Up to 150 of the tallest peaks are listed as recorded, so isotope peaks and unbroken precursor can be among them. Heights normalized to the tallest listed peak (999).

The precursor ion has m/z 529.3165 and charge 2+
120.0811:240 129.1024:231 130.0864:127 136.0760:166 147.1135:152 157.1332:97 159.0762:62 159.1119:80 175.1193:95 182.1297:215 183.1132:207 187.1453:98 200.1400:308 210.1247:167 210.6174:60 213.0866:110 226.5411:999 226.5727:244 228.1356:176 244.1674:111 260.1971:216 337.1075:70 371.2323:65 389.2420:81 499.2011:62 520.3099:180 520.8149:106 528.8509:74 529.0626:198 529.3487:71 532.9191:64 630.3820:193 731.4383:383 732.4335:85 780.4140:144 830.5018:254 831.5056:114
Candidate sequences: {"QVVTGLAELK": 0.99}
Molecular formula: C47H84N12O15; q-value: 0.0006; Observed mass: 1056.618 Da; Order not shown by the fragments: Q1-V2, G5-A7
Annotated peaks:
147.1135 → y1
260.1971 → y2
389.2420 → y3
630.3820 → y6
731.4383 → y7
830.5018 → y8
228.1356 → b2
129.1024 → y1-H2O
130.0864 → y1-NH3
371.2323 → y3-H2O
210.1247 → b2-H2O
200.1400 → a2
520.3099 → precursor-H2O++
159.0762 → internal TG
520.8149 → precursor-H2O++ isotope
831.5056 → y8 isotope

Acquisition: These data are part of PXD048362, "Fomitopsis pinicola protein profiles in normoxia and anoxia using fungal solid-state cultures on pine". Organism: Fomitopsis pinicola. Peptides were generated by digestion with trypsin. Instrument of acquisition: Orbitrap Exploris 480.